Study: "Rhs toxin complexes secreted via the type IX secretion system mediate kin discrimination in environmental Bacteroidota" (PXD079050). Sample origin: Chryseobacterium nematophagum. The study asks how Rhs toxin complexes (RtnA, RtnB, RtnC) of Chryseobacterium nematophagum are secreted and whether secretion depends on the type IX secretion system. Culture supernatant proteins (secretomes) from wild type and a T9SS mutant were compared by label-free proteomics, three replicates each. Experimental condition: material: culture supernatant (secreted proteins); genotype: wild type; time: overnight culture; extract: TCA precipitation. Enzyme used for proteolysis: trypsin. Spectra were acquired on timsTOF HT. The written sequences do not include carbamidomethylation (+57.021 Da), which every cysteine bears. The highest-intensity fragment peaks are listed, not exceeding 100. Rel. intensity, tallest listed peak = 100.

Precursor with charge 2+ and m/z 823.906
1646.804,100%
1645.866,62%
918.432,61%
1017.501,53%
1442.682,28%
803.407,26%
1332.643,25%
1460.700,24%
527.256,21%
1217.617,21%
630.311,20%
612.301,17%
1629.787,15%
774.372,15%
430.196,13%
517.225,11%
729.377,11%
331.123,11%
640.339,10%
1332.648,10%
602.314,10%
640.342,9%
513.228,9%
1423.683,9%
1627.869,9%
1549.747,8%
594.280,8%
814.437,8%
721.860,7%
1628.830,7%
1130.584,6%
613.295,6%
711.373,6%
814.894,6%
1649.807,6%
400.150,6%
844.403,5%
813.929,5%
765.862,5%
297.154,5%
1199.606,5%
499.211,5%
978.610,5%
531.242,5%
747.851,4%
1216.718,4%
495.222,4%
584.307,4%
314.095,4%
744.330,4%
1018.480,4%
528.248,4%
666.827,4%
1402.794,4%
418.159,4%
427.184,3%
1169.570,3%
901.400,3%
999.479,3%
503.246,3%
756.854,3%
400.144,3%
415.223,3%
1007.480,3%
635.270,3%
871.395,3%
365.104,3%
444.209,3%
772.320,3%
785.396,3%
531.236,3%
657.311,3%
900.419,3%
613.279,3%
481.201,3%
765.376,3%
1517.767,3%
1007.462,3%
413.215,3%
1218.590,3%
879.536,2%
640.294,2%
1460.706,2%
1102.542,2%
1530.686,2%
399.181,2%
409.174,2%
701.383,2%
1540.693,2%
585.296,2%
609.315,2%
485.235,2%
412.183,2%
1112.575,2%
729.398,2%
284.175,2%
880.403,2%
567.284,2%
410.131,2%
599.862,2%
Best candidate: VSQDSLVDYINEHK (99%)
Modifications: none
Molecular formula: C71H111N19O26
Calculated monoisotopic mass: 1645.7948 Da
Protein match: 3-phosphoglycerate dehydrogenase (D1632_09050, A0A3M7LE32)
Residues: 29-42
Neutral mass: 1645.797 Da
Order not shown by the fragments: H13-K14
Matched peaks:
ion	m/z
prec	1646.80
y_7	918.43
y_8	1017.50
y_12-H2O	1442.68
y_6	803.41
y_11	1332.64
y_12	1460.70
y_4	527.26
y_10	1217.62
b_6	630.31
b_6-H2O	612.30
y_13²⁺	774.37
b_4	430.20
b_5	517.23
b_7	729.38
int(SQD)	331.12
a_6	602.31
y_5	640.34
y_9	1130.58
b_7-H2O	711.37
prec-H2O²⁺	814.89
b_8	844.40
y_13-NH3²⁺	765.86
b_3-H2O	297.15
y_10-H2O	1199.61
b_5-H2O	499.21
y_11²⁺	666.83
int(SQDS)	418.16
y_7-NH3	901.40
int(QDSL)	444.21
y_6-H2O	785.40
y_7-H2O	900.42
b_6-NH3	613.28
b_9	1007.46
y_3	413.22
b_10-H2O	1102.54
a_7	701.38
y_10²⁺	609.32
b_4-H2O	412.18
y_9-H2O	1112.58
y_2	284.18